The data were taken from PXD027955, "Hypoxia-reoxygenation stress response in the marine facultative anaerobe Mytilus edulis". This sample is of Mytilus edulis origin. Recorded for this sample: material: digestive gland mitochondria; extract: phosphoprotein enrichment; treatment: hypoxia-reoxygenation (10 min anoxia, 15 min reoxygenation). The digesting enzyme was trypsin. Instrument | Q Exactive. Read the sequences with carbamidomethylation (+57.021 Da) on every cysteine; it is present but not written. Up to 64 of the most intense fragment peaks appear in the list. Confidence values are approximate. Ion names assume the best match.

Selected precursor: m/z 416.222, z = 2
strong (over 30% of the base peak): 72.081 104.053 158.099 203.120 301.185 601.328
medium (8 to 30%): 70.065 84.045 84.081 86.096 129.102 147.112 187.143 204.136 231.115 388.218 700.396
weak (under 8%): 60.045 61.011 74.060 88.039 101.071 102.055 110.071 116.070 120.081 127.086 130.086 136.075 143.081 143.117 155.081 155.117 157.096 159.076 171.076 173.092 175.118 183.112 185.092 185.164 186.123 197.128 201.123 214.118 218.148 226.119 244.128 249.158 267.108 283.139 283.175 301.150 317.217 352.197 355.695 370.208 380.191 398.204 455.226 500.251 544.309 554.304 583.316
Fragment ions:
y1 +K	147.112
y2 +G	204.136
y3 +P	301.185
y4 +S	388.218
y6 +GV	544.309
y7 +G	601.328
y8 +V	700.396
b2 +MV	231.115
y1-H2O	129.102
y1-NH3	130.086
y2-H2O	186.123
y3-H2O	283.175
y4-H2O	370.208
y7-H2O	583.316
a2	203.120
internal PG-CO	127.086
internal PG	155.081
internal VG	157.096
internal SP	185.092
internal VGG	214.118
internal GVS-H2O	226.119
internal GVS	244.128
internal GGVS	301.150
Imm-S	60.045
Imm-P	70.065
Imm-V	72.081
Imm-K-NH3	84.081
Imm-M	104.053
Hits: {"MVGGVSPGK": "99%"}
Mods: none; Molecular formula: C35H62N10O11S; Intensity explained: 72%; Cleavages seen: 7 of 8; Protein's organism: Mytilus edulis; Measured neutral mass: 830.429 Da